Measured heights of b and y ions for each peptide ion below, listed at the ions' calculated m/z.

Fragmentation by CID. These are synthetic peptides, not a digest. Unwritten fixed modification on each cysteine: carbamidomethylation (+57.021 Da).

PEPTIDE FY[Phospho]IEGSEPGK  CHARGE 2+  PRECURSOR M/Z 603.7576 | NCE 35
204.134 40 y2
301.187 490 y3
391.105 829 b2
408.709 30 y8^2
430.230 80 y4
504.189 430 b3
517.262 130 y5
530.223 20 y9^2
574.283 649 y6
633.232 340 b4
690.253 60 b5
703.326 490 y7
777.286 60 b6
816.410 999 y8
906.328 220 b7
1003.381 20 b8
1059.439 140 y9
1060.402 60 b9

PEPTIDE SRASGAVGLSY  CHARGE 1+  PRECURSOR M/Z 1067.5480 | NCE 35
315.178 20 b3
382.197 20 y3
402.210 30 b4
439.219 30 y4
459.231 60 b5
530.268 100 b6
538.287 160 y5
609.324 20 y6
629.337 110 b7
666.346 30 y7
686.358 190 b8
753.378 40 y8
799.442 160 b9
824.415 40 y9
886.474 999 b10
980.516 80 y10

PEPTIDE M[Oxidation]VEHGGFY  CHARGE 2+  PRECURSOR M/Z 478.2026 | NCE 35
182.081 460 y1
247.111 40 b2
329.150 130 y2
376.154 30 b3
387.666 90 b7^2
443.193 30 y4
513.213 50 b4
570.234 40 b5
580.251 40 y5
627.255 180 b6
709.294 150 y6
774.324 999 b7
808.362 20 y7

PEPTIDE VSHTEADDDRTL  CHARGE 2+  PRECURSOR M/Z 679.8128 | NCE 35
313.151 20 b6^2
324.167 90 b3
389.251 120 y3
403.188 20 y7^2
425.214 170 b4
504.278 280 y4
518.233 70 y9^2
554.257 210 b5
563.742 110 b10^2
586.763 999 y10^2
614.265 789 b11^2
619.305 270 y5
625.294 140 b6
630.279 220 y11^2
734.332 200 y6
740.321 120 b7
805.369 380 y7
855.348 210 b8
934.411 370 y8
970.375 100 b9
1035.459 509 y9
1126.476 20 b10
1172.518 20 y10

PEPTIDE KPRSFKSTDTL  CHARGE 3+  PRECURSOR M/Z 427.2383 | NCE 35
132.102 81 y1
233.150 70 y2
406.213 314 y7^2
416.245 825 b7^2
466.769 23 b8^2
524.283 197 b9^2
574.807 674 b10^2
576.306 999 y10^2

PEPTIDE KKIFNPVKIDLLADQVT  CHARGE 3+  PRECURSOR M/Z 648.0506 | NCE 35
219.134 28 y2
414.261 69 b7^2
462.219 28 y4
478.308 42 b8^2
533.257 83 y5
534.850 14 b9^2
592.364 69 b10^2
631.393 28 b5
705.448 153 b12^2
713.401 14 y13^2
740.966 166 b13^2
759.425 14 y7
798.480 139 b14^2
827.514 28 b7
862.509 999 b15^2
907.525 42 y16^2
912.043 582 b16^2

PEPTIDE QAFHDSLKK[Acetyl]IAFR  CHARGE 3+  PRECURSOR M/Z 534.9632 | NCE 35
175.119 30 y1
200.103 20 b2
322.187 70 y2
338.711 270 y5^2
347.171 10 b3
393.224 250 y3
400.190 10 b7^2
402.758 160 y6^2
459.300 40 y7^2
464.238 20 b8^2
484.230 10 b4
502.816 999 y8^2
506.309 320 y4
549.291 30 b9^2
560.330 160 y9^2
599.257 30 b5
605.833 20 b10^2
628.859 170 y10^2
641.351 10 b11^2
676.414 310 y5
702.393 300 y11^2
714.885 20 b12^2
737.912 30 y12^2
799.373 30 b7
804.509 40 y6
927.468 30 b8

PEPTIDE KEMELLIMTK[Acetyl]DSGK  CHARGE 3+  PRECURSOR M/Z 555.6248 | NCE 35
204.134 60 y2
288.653 20 y5^2
291.166 120 y3
339.177 170 y6^2
372.702 140 b6^2
389.185 20 b3
404.697 699 y7^2
406.193 330 y4
429.244 669 b7^2
461.239 420 y8^2
494.764 509 b8^2
517.781 30 y9^2
518.228 70 b4
545.288 280 b9^2
574.323 40 y10^2
576.299 370 y5
630.341 270 b10^2
631.312 310 b5
677.346 739 y6
687.854 160 b11^2
731.370 280 b12^2
744.396 999 b6
759.881 230 b13^2
768.886 10 y13^2
808.387 689 y7
857.480 649 b7
921.471 100 y8
988.521 90 b8

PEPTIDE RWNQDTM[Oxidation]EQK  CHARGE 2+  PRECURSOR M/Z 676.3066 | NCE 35
275.171 125 y2
457.231 62 b3
585.289 125 b4
603.254 62 b9^2
652.297 687 y5
700.316 999 b5
801.364 125 b6
948.399 187 b7
1077.442 375 b8
1205.500 312 b9

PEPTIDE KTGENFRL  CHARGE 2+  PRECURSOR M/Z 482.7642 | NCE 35
230.150 40 b2
288.203 30 y2
416.214 40 b4
417.217 210 b7^2
418.717 40 y7^2
435.271 50 y3
549.314 170 y4
677.325 20 b6
678.357 40 y5
735.378 619 y6
836.426 999 y7

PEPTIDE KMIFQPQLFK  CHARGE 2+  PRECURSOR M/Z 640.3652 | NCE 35
260.143 85 b2
294.181 119 y2
373.227 119 b3
407.265 85 y3
437.236 51 b7^2
454.255 17 y7^2
493.778 34 b8^2
510.797 169 y8^2
520.295 186 b4
535.324 51 y4
567.312 102 b9^2
576.318 152 y9^2
632.377 999 y5
648.354 68 b5
745.407 34 b6
760.435 169 y6
873.465 135 b7
907.504 745 y7
986.549 288 b8
1020.588 948 y8
1133.618 271 b9
1151.628 779 y9

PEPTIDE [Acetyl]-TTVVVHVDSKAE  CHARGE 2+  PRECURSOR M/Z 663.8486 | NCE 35
219.098 70 y2
245.113 40 b2
344.182 679 b3
347.193 90 y3
393.193 100 y7^2
434.225 549 y4
443.250 849 b4
492.261 150 y9^2
542.318 360 b5
549.251 380 y5
554.803 50 b10^2
590.322 999 b11^2
592.320 250 y11^2
648.320 410 y6
679.377 270 b6
778.446 350 b7
785.379 899 y7
884.447 769 y8
893.473 809 b8
980.505 290 b9
983.516 400 y9
1082.584 40 y10
1108.600 280 b10
1179.637 20 b11